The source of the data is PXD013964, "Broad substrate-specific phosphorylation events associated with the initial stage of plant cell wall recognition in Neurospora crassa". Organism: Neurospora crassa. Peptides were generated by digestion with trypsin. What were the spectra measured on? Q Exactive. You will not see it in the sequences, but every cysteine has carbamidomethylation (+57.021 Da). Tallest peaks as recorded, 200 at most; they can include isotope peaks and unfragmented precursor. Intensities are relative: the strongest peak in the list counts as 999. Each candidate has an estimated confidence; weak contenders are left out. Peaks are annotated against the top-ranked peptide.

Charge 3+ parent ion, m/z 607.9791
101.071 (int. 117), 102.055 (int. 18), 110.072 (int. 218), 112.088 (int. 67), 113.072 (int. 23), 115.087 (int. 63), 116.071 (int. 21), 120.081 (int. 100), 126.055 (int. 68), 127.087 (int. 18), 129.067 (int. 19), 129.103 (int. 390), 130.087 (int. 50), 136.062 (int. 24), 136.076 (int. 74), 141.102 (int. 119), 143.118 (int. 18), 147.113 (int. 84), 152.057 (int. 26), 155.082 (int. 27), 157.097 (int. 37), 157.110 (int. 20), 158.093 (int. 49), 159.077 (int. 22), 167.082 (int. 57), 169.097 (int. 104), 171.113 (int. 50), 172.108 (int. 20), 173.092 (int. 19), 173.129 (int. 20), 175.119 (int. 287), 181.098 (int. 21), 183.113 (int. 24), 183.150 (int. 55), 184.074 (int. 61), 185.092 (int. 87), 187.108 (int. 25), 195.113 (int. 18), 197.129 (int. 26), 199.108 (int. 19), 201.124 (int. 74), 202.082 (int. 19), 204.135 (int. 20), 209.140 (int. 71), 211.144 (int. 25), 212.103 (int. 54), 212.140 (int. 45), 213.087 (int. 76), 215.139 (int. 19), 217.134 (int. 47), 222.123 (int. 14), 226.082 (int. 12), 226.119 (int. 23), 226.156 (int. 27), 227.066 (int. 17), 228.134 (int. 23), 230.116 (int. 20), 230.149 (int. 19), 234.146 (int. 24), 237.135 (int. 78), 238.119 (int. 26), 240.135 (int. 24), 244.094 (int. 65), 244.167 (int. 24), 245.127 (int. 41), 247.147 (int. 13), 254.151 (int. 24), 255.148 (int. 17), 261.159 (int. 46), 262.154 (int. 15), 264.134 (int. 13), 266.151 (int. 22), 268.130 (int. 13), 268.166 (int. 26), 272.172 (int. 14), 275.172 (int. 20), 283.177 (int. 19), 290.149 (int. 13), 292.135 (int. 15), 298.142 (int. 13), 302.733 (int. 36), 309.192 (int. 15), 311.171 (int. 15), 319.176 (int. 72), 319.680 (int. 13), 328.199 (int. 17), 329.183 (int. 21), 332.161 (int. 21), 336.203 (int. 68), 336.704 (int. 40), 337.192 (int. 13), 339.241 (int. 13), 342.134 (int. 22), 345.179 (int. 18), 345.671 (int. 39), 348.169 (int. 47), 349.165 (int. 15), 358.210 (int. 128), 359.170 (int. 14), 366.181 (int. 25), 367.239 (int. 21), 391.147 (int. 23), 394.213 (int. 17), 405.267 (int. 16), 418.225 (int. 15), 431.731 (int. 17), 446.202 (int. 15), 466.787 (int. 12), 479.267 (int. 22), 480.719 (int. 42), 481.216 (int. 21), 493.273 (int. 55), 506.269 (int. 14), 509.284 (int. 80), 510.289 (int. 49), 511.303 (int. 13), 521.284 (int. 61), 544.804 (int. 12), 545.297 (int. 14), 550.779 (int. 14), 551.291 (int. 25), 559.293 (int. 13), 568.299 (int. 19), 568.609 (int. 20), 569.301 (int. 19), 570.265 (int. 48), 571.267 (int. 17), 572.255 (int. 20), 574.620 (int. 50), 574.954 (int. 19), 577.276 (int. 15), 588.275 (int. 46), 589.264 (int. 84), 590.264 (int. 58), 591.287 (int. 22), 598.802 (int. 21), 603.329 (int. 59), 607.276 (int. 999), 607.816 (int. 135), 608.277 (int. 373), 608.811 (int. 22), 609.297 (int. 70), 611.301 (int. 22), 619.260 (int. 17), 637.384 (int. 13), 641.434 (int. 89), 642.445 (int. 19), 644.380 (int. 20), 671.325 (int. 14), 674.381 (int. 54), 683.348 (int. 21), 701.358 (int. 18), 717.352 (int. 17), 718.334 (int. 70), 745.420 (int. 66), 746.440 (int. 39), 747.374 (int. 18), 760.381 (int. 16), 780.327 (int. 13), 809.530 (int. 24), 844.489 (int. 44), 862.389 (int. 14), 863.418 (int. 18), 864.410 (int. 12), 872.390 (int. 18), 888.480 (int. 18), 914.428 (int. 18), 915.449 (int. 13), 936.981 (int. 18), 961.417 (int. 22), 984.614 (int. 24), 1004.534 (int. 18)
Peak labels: 147.113 y(1) +K | 261.159 y(2) +N | 358.210 y(3) +P | 674.381 y(6) +STK | 745.420 y(7) +A | 844.489 y(8) +V | 863.418 b(7) | 129.103 y(1)-H2O | 130.087 y(1)-NH3 | 329.183 y(6)-NH3^2 | 619.260 b(5)-NH3 | 637.384 b(6)-H3PO4 | 717.352 b(6)-H2O | 718.334 b(6)-NH3 | 359.170 b(6)-H2O^2 | 961.417 b(8)-NH3 | 480.719 b(8)-H2O^2 | 101.071 a(1) | 158.093 a(2) | 112.088 immonium R-NH3 | 481.216 b(8)-H2O^2 iso1
Candidates, best first:
#1 QGRT(+79.97)LVQDVASTKPNK (0.90)
PTMs: phosphorylation on T4 | Chemical formula: C73H129N24O28P | Monoisotopic mass: 1820.9146 Da | Error: +0.5 ppm | Share of listed intensity explained: 17% | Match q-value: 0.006 | Taxon: Neurospora crassa | Observed mass: 1820.915 Da